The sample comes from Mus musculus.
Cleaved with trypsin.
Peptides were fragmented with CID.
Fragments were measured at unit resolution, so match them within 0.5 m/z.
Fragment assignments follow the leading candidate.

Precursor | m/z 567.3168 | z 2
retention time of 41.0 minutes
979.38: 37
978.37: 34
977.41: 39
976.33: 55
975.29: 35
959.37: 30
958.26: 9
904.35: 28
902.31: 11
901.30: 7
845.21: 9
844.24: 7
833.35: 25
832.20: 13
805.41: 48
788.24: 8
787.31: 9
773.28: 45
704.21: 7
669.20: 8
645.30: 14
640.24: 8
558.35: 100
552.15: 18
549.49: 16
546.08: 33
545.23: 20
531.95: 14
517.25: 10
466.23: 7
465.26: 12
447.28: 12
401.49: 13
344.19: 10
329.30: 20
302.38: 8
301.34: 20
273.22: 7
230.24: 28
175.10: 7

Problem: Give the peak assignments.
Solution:
- precursor-18^2, 558.35
- y6, 805.41
- b5, 773.28
- b6, 959.37
- b1, 329.30
- a1, 301.34
- b4, 645.30
- b3, 517.25
- y6-18, 787.31
- y5, 704.21
- y1, 175.10

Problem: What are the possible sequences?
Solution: (+229.16)-VTSQQWR (prob. 99%)

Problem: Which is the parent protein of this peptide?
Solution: Testis-expressed protein 10 (Tex10, Q3URQ0), residues 218 to 224.

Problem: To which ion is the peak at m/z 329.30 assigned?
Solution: The annotation at m/z 329.30 is b1, which stands for the first residue (V), charge 1+.

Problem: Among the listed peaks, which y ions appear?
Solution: y1, y5 and y6.

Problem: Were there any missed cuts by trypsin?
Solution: No missed sites.